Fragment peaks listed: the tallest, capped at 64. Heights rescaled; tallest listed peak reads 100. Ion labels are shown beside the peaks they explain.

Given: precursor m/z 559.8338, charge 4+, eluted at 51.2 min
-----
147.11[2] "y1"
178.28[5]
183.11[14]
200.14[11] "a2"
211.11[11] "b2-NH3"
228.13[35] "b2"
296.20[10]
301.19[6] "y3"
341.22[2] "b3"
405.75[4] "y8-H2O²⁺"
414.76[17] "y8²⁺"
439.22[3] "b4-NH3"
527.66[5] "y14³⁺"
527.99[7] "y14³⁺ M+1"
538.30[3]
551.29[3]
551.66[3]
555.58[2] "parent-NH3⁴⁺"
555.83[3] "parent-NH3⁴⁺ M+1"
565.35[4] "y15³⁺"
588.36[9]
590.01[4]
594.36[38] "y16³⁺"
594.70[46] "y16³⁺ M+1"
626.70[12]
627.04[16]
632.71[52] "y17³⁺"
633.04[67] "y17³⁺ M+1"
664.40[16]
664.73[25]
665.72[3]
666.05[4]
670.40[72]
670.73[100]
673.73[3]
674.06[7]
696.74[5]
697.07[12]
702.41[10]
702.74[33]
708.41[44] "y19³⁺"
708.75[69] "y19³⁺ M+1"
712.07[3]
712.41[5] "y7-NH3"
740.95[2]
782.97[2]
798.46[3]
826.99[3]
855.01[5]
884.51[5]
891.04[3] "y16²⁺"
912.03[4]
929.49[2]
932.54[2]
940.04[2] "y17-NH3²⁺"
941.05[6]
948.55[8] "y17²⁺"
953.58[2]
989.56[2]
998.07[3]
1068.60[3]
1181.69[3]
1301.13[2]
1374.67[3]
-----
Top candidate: LNIDSIIQRLLEVRGSKPGK 0.99
PTMs: none; Chemical formula: C98H174N30O29; Theoretical neutral mass: 2235.3063 Da; Precursor error: -0.1 ppm; Matched intensity: 51%; Precursor neutral mass: 2235.306 Da

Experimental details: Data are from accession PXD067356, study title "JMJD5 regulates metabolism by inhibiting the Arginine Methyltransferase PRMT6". Species in the dataset: Homo sapiens and Mus musculus. Conditions of this sample: genotype: JMJD5 catalytically dead mutant. Digestion was done with trypsin. Fragmentation by HCD; spectra measured on Orbitrap Fusion Lumos.